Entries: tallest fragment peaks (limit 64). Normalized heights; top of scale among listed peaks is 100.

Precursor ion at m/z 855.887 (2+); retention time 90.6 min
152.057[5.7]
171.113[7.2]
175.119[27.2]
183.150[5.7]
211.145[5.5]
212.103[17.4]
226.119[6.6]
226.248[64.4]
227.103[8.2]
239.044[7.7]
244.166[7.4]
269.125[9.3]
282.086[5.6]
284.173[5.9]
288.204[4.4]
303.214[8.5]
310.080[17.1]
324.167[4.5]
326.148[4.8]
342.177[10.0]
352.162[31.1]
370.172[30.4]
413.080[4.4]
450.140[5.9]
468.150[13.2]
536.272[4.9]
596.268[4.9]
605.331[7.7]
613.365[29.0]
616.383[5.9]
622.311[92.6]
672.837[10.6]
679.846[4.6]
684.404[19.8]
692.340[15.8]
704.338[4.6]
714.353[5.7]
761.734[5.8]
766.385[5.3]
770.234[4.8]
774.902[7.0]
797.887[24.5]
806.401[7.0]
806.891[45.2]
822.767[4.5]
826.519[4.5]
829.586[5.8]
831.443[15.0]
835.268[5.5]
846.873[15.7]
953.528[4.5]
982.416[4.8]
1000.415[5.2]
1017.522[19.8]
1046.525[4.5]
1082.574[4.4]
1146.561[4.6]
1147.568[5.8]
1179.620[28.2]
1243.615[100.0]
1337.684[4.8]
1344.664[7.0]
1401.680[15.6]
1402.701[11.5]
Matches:
- S(+79.97)AAGTPEWM(+15.99)APEVLR (0.99)
PTMs: phosphorylation on S1 and oxidation on M9; Formula: C71H112N19O26PS; Calculated monoisotopic mass: 1709.7484 Da; Intensity explained: 65%; Bond coverage: 11 of 14; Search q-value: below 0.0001; Neutral mass: 1709.759 Da
Annotated peaks: 1243.615 -> y10, 622.311 -> y10²⁺, 806.891 -> prec-H3PO4²⁺, 370.172 -> b5-H3PO4, 613.365 -> y5, 1179.620 -> y10-CH4SO, 175.119 -> y1, 684.404 -> y6, 1017.522 -> y8, 212.103 -> b3-H3PO4, 310.080 -> b3, 692.340 -> y12-H2O²⁺, 846.873 -> prec-H2O²⁺, 1401.680 -> y12, 831.443 -> y7, 468.150 -> b5, 672.837 -> y11²⁺, 269.125 -> b4-H3PO4, 227.103 -> internal-PE, 239.044 -> b2, 1344.664 -> y11, 450.140 -> b5-H2O, 1147.568 -> y9 iso1, 282.086 -> a3, 1000.415 -> b10-H3PO4, 596.268 -> b7-H3PO4, 1337.684 -> y12-CH4SO, 1146.561 -> y9, 288.204 -> y2

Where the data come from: Sample origin: Arabidopsis thaliana. Sample conditions: strain: Col-0; genotype: wild type; material: shoot; treatment: abscisic acid (ABA); dose: 50 µM; time: 90 min; extract: phosphopeptide enrichment (HAMMOC). Digestion of the proteins employed trypsin. Measured on Q Exactive (HCD).